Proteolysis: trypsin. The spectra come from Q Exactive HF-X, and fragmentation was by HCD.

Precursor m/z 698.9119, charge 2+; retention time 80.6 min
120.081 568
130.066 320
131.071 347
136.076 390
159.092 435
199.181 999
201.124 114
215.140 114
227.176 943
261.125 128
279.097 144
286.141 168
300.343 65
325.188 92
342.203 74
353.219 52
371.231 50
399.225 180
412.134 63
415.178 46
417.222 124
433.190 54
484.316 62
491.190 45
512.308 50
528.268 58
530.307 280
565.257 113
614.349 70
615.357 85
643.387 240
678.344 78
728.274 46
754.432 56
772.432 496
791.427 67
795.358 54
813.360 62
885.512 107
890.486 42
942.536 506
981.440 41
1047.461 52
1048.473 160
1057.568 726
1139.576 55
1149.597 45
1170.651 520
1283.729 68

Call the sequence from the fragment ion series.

Charge 2+ and m/z 698.9119 put the neutral mass of the precursor at 1395.809 Da.

y-ion ladder, read starting at the C-terminus, from H2O plus a proton (19.018):
y? 417.222: +398.204 = residues not identified by this step
y? 530.307: +113.085 = L/I
y? 643.387: +113.080 = L/I
y? 772.432: +129.045 = E
y? 885.512: +113.080 = L/I
y? 942.536: +57.024 = G
y? 1057.568: +115.032 = D
y? 1170.651: +113.083 = L/I
y? 1283.729: +113.078 = L/I
What remains between the final y ion and the whole peptide (MH+)? 113.09 = L/I

We read the b series from the N-terminus, starting from a proton (1.007):
b2 227.176: +226.169 = maybe L/I + L/I
b? 512.308: +285.132 = tentatively E + R, or V + W, order unknown
b? 754.432: +242.124 = tentatively E + L/I, or K + N, order unknown

Partial sequence: LLLDGLELL[gap 398.204]. Mass does not tell L from I, so L stands for either.

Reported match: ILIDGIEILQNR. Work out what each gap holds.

The gap of 398.204 is QNR, calculated 398.203.
Whole peptide: calculated 1395.809 Da, measured 1395.809.

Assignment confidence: high
Assignments: a_2 (199.181) | b_2 (227.176) | internal IDG (286.141) | internal LID (342.203) | internal LIDG (399.225) | y_3 (417.222) | a_5 (484.316) | b_5 (512.308) | y_4 (530.307) | y_5 (643.387) | b_7 (754.432) | y_6 (772.432) | y_7 (885.512) | y_8 (942.536) | y_9 (1057.568) | y_10 (1170.651) | y_11 (1283.729)